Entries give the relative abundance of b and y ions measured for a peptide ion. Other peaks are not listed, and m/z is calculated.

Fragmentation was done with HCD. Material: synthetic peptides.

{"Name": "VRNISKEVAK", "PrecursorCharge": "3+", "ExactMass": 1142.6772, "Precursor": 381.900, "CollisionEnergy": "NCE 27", "Mz": [147.113, 218.150, 256.177, 317.218, 370.220, 414.240, 446.261, 463.775, 483.304, 499.293, 570.336, 574.356, 661.388, 698.431, 827.473], "abundance": [1000, 320, 50, 140, 400, 250, 350, 450, 730, 220, 410, 210, 150, 140, 100], "ann": ["y(1)", "y(2)", "b(2)", "y(3)", "b(3)", "b(7)^2+", "y(4)", "b(8)^2+", "b(4)", "b(9)^2+", "b(5)", "y(5)", "y(6)", "b(6)", "b(7)"]}

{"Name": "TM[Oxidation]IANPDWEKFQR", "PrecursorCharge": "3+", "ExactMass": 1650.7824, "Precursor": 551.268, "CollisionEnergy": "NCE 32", "Mz": [175.119, 249.090, 289.674, 303.178, 362.174, 433.212, 447.235, 450.246, 504.749, 547.254, 553.275, 578.341, 601.779, 610.296, 645.815, 702.357, 707.383, 759.334, 775.875, 893.463, 1008.490, 1105.542, 1202.551, 1219.585, 1290.623], "abundance": [100, 430, 30, 60, 80, 40, 180, 210, 60, 50, 1000, 240, 100, 320, 370, 360, 210, 10, 30, 220, 90, 300, 20, 50, 20], "ann": ["y(1)", "b(2)", "y(4)^2+", "y(2)", "b(3)", "b(4)", "y(6)^2+", "y(3)", "y(7)^2+", "b(5)", "y(8)^2+", "y(4)", "b(10)^2+", "y(9)^2+", "y(10)^2+", "y(11)^2+", "y(5)", "b(7)", "y(12)^2+", "y(6)", "y(7)", "y(8)", "b(10)", "y(9)", "y(10)"]}

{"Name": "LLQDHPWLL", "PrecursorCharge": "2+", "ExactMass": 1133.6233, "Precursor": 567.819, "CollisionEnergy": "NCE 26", "Mz": [132.102, 227.175, 245.186, 355.234, 431.265, 445.730, 454.735, 470.261, 502.272, 511.277, 528.318, 607.320, 665.377, 704.373, 780.404, 890.452, 908.462, 1003.536, 1021.547], "abundance": [340, 450, 240, 50, 10, 340, 40, 20, 220, 70, 210, 180, 50, 40, 200, 1000, 880, 550, 270], "ann": ["y(1)", "b(2)", "y(2)", "b(3)", "y(3)", "b(7)^2+", "y(7)^2+", "b(4)", "b(8)^2+", "y(8)^2+", "y(4)", "b(5)", "y(5)", "b(6)", "y(6)", "b(7)", "y(7)", "b(8)", "y(8)"]}

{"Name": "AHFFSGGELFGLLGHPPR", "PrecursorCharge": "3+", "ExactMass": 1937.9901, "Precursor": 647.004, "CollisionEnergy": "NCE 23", "Mz": [209.103, 356.172, 369.224, 563.305, 646.859, 718.886, 785.894, 792.420, 865.954], "abundance": [500, 167, 167, 83, 167, 167, 83, 417, 1000], "ann": ["b(2)", "b(3)", "y(3)", "y(5)", "y(12)^2+", "y(14)^2+", "b(15)^2+", "y(15)^2+", "y(16)^2+"]}

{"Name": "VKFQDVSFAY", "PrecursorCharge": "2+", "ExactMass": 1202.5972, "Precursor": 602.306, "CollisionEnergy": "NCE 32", "Mz": [182.081, 228.171, 253.118, 400.187, 402.716, 503.298, 618.325, 717.393, 804.425, 951.493, 1022.531, 1104.536], "abundance": [1000, 60, 420, 20, 10, 40, 110, 100, 210, 190, 90, 10], "ann": ["y(1)", "b(2)", "y(2)", "y(3)", "b(7)^2+", "b(4)", "b(5)", "b(6)", "b(7)", "b(8)", "b(9)", "y(9)"]}

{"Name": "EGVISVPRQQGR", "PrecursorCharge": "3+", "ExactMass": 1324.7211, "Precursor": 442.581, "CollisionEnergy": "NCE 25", "Mz": [187.071, 286.140, 371.209, 420.744, 464.260, 520.802, 570.336, 598.847], "abundance": [30, 20, 150, 130, 1000, 370, 50, 50], "ann": ["b(2)", "b(3)", "y(6)^2+", "y(7)^2+", "y(8)^2+", "y(9)^2+", "y(10)^2+", "y(11)^2+"]}